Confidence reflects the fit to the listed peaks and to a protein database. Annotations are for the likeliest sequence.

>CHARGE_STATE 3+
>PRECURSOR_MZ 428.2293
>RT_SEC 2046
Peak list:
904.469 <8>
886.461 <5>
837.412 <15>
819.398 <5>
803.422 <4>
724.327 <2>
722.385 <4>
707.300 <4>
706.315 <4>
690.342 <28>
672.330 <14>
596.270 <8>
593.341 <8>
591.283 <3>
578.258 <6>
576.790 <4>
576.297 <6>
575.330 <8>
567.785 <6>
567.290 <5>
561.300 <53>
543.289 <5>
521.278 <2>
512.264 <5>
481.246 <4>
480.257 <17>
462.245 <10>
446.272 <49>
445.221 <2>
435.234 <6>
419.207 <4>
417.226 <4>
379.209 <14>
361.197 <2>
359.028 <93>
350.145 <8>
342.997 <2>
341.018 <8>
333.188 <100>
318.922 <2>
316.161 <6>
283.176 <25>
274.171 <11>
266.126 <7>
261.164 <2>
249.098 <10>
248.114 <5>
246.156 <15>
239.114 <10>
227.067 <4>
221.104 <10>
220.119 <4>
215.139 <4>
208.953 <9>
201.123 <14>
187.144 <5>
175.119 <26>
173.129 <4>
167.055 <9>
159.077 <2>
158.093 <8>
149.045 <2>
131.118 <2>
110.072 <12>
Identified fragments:
mz,ion
175.12,y1
246.16,y2
333.19,y3
446.27,y4
561.30,y5
690.34,y6
803.42,y7
904.47,y8
379.21,b3
480.26,b4
593.34,b5
722.39,b6
837.41,b7
419.21,b7²⁺
158.09,y1-NH3
316.16,y3-NH3
543.29,y5-H2O
672.33,y6-H2O
886.46,y8-H2O
512.26,y9-H2O²⁺
576.30,y10-H2O²⁺
576.79,y10-NH3²⁺
361.20,b3-H2O
462.25,b4-H2O
575.33,b5-H2O
819.40,b7-H2O
159.08,int. SA
173.13,int. LS-CO
187.14,int. TL-CO
201.12,int. LS
215.14,int. TL
221.10,int. HT-H2O
239.11,int. HT
266.13,int. QH
110.07,imm(H)
Possible sequences:
* LQHTLEDLSAR: 0.99
Mods: none | Molecular formula: C54H91N17O19 | Precursor error: -1.3 ppm | Organism: Homo sapiens | Neutral mass: 1281.666 Da | Order taken from the database: L1-H3

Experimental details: Sample origin: Homo sapiens. Which fragmentation method? HCD.